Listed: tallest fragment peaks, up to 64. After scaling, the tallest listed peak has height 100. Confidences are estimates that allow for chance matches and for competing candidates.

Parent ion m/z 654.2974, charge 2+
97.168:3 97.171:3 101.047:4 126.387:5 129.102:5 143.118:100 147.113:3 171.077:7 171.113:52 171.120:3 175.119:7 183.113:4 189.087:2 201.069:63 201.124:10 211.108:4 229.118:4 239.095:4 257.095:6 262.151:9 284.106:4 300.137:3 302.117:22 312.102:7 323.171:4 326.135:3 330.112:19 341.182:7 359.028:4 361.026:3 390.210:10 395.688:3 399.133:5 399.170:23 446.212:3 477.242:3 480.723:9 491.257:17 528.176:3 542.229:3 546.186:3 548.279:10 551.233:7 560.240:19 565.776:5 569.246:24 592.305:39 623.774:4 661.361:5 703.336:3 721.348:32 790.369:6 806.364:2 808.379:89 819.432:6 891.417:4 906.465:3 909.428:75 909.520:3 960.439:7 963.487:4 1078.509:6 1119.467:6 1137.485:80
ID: AVC[Nethylmaleimide]TSETTQSR
ID confidence: 0.99
PTMs: N-ethylmaleimide on C3
Formula: C51H86N16O22S
Calculated monoisotopic mass: 1306.5823 Da
Cleavages seen: 9 of 10
Identified fragments: 175.119 = y1 +R, 262.151 = y2 +S, 390.210 = y3 +Q, 491.257 = y4 +T, 592.305 = y5 +T, 721.348 = y6 +E, 808.379 = y7 +S, 909.428 = y8 +T, 1137.485 = y9 +C[Nethylmaleimide], 569.246 = y9^2, 171.113 = b2 +AV, 399.170 = b3 +C[Nethylmaleimide], 703.336 = y6-H2O, 790.369 = y7-H2O, 395.688 = y7-H2O^2, 891.417 = y8-H2O, 446.212 = y8-H2O^2, 1119.467 = y9-H2O, 560.240 = y9-H2O^2, 143.118 = a2, 171.077 = internal-TS-H2O, 189.087 = internal-TS, 302.117 = internal-C[Nethylmaleimide]T-CO, 312.102 = internal-C[Nethylmaleimide]T-H2O, 330.112 = internal-C[Nethylmaleimide]T, 546.186 = internal-C[Nethylmaleimide]TSE

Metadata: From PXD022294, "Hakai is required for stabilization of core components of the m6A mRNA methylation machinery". Source organism: Drosophila melanogaster. Recorded for this sample: strain: S2R+; material: cells; genotype: control knockdown (lacZ dsRNA). The digestion used trypsin. Instrument: Q Exactive Plus (fragmentation by HCD).